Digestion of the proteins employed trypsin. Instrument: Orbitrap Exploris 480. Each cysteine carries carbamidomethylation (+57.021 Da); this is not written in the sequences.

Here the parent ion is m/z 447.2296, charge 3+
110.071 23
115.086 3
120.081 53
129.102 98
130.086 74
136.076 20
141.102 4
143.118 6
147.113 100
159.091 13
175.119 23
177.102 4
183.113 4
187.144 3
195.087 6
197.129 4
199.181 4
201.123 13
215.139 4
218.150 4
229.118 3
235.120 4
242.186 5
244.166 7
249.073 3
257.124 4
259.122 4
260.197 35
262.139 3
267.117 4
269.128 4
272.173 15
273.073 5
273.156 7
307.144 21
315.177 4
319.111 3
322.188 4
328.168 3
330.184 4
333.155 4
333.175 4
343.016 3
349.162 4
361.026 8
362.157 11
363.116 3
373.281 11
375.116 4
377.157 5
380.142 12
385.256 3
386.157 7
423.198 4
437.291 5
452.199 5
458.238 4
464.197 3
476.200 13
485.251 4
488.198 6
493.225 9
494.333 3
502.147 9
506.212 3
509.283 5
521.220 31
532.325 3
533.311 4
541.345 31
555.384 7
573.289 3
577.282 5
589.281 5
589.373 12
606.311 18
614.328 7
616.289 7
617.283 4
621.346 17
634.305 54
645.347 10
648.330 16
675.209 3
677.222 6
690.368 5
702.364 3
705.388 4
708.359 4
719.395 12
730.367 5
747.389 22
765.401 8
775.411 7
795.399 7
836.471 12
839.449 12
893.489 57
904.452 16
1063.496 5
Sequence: GALGHEENFIPR, 0.80
Fragment matches: imm H at 110.071 | imm F at 120.081 | y1 at 175.119 | y2 at 272.173 | y5-NH3^2 at 315.177 | y3 at 385.256 | y4 at 532.325 | y10^2 at 606.311 | y6 at 775.411 | y7 at 904.452